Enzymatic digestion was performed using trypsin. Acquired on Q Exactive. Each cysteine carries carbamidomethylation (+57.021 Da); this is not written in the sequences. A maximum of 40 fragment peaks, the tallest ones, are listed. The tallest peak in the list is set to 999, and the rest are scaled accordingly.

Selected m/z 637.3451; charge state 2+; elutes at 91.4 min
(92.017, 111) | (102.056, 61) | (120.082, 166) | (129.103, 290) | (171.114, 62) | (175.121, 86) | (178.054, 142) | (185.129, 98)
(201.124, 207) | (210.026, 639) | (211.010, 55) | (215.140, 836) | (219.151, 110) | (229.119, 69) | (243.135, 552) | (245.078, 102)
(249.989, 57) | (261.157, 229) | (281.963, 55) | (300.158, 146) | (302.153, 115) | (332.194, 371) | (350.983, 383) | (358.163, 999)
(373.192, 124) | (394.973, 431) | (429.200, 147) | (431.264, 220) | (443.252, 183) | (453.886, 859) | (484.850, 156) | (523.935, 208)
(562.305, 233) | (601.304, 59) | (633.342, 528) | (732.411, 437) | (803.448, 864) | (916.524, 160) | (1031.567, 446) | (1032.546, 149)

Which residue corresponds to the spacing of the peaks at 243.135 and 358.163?
The difference is 115.028, which corresponds to aspartate (D), residue mass 115.027.

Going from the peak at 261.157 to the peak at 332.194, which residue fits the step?
They sit 71.037 apart, and that matches alanine (A) (residue mass 71.037).

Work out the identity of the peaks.
mz,ion
261.157,y3
332.194,y4
431.264,y5
562.305,y6
633.342,y7
732.411,y8
803.448,y9
916.524,y10
1031.567,y11
243.135,b2
358.163,b3
129.103,y1-H2O
215.140,a2
171.114,int(AV)
185.129,int(IA)
201.124,int(DI-CO)
229.119,int(DI)
245.078,int(ED)
300.158,int(DIA)
302.153,int(VAM)
373.192,int(AVAM)
429.200,int(EDIA)
102.056,imm(E)

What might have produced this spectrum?
LEDIAVAMVAGGK - confident, 99%

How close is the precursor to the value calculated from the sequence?
+0.7 ppm, based on a calculated m/z of 637.3447.

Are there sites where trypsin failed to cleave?
Missed cleavages: none.

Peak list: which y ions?
y3, y4, y5, y6, y7, y8, y9, y10 and y11.

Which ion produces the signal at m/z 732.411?
The annotation at m/z 732.411 is y8, which stands for the last 8 residues (VAMVAGGK), charge 1+.